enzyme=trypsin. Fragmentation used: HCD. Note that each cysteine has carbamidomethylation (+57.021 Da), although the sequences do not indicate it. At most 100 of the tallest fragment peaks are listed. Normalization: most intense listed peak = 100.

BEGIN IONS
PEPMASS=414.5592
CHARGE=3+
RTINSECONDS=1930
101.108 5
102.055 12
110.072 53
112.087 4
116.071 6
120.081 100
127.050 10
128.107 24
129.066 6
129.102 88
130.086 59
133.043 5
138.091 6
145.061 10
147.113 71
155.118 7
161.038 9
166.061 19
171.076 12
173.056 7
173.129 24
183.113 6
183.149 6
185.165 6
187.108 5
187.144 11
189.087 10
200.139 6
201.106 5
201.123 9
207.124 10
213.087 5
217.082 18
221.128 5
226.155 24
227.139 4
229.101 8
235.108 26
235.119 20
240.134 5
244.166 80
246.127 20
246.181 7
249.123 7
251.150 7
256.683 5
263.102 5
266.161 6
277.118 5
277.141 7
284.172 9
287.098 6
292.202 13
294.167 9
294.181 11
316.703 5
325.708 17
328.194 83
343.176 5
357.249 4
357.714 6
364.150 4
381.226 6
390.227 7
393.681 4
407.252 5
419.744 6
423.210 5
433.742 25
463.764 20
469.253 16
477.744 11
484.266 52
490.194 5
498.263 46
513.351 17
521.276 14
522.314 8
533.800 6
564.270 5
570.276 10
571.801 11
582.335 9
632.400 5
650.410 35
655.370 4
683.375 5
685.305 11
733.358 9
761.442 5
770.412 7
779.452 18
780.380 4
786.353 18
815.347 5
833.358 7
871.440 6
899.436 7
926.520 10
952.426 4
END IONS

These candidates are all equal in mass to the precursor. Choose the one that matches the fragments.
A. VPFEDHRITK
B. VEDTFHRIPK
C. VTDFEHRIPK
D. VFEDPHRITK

Candidate C. A count of matched b and y ions gives 2 for A, 7 for B, 13 for C and 4 for D.

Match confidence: 99%
Assignments: 101.108 imm(K) | 102.055 imm(E) | 110.072 imm(H) | 112.087 imm(R-NH3) | 120.081 imm(F) | 129.102 y1-H2O | 130.086 y1-NH3 | 147.113 y1 | 173.129 a2 | 183.113 b2-H2O | 201.123 b2 | 226.155 y2-H2O | 227.139 y2-NH3 | 244.166 y2 | 325.708 y5²⁺ | 357.249 y3 | 364.150 internal TDF | 381.226 y6-H2O²⁺ | 390.227 y6²⁺ | 407.252 internal HRI | 423.210 internal EHR | 463.764 y7²⁺ | 513.351 y4 | 521.276 y8²⁺ | 570.276 internal FEHR | 571.801 y9²⁺ | 650.410 y5 | 761.442 y6-H2O | 779.452 y6 | 926.520 y7